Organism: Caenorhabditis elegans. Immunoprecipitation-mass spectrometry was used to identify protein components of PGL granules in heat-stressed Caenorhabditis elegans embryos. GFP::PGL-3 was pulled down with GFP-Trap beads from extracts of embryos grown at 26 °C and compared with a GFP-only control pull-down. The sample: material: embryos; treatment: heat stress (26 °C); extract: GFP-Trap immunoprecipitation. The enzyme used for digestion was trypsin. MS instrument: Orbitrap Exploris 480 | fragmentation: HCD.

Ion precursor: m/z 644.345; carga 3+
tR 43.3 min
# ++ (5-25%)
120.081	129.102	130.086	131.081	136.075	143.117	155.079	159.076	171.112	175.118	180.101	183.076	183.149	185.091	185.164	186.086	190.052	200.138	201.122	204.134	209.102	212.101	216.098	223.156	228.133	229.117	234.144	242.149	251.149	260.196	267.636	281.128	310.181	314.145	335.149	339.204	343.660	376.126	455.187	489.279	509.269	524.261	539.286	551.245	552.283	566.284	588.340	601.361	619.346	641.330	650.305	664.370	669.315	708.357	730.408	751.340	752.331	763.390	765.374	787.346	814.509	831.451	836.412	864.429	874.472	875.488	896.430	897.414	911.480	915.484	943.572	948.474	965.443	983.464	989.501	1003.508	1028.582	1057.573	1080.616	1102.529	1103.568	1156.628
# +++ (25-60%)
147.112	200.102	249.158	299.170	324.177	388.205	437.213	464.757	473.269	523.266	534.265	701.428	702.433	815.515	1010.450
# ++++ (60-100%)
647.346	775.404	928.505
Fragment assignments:
| m/z | ion |
|---|---|
| 147.112 | y1 +K |
| 260.196 | y2 +L |
| 601.361 | y5 +NNL |
| 730.408 | y6 +E |
| 831.451 | y7 +T |
| 928.505 | y8 +P |
| 464.757 | y8^2 |
| 1156.628 | y10 +VE |
| 251.149 | b2 +HL |
| 437.213 | b4 +AD |
| 534.265 | b5 +P |
| 267.636 | b5^2 |
| 647.346 | b6 +L |
| 324.177 | b6^2 |
| 775.404 | b7 +Q |
| 388.205 | b7^2 |
| 874.472 | b8 +V |
| 1003.508 | b9 +E |
| 836.412 | b15^2 |
| 129.102 | y1-H2O |
| 130.086 | y1-NH3 |
| 911.480 | y8-NH3 |
| 223.156 | a2 |
| 669.315 | int. PTENNL |
Call: HLADPLQVEPTENNLLK (99%)
Bonds covered: 12 of 16
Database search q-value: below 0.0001
Source protein: Small ribosomal subunit protein mS39 (let-630, Q9N584)
Stretches of unproven order: H1-L2, A3-D4, N13-L15